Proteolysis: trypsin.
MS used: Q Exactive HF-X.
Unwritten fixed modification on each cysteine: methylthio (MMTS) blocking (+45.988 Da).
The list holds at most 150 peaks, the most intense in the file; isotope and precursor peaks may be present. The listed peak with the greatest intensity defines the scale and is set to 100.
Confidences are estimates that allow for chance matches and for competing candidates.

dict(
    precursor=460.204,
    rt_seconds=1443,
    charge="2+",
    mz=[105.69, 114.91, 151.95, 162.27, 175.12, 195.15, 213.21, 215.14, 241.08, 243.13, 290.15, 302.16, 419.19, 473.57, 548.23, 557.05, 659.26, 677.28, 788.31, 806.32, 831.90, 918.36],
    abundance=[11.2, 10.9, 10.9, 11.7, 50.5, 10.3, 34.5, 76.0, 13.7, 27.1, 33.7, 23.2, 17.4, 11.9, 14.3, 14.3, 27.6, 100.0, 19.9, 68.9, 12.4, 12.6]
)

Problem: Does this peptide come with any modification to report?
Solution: No, none to report.

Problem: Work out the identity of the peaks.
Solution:
| m/z | ion |
|---|---|
| 175.12 | y1+ |
| 290.15 | y2+ |
| 419.19 | y3+ |
| 548.23 | y4+ |
| 677.28 | y5+ |
| 806.32 | y6+ |
| 243.13 | b2+ |
| 659.26 | y5-H2O+ |
| 788.31 | y6-H2O+ |
| 215.14 | a2+ |

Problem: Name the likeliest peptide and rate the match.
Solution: LEEEEDR, probability 99%

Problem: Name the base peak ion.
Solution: The signal at m/z 677.28 corresponds to y5+, namely the last 5 residues (EEEDR), charge 1+.

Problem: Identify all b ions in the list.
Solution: b2.

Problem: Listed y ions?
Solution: y1, y2, y3, y4, y5 and y6.

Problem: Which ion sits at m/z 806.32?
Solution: Ion: y6+. m/z: 806.32. Corresponds to the last 6 residues (EEEEDR), charge 1+.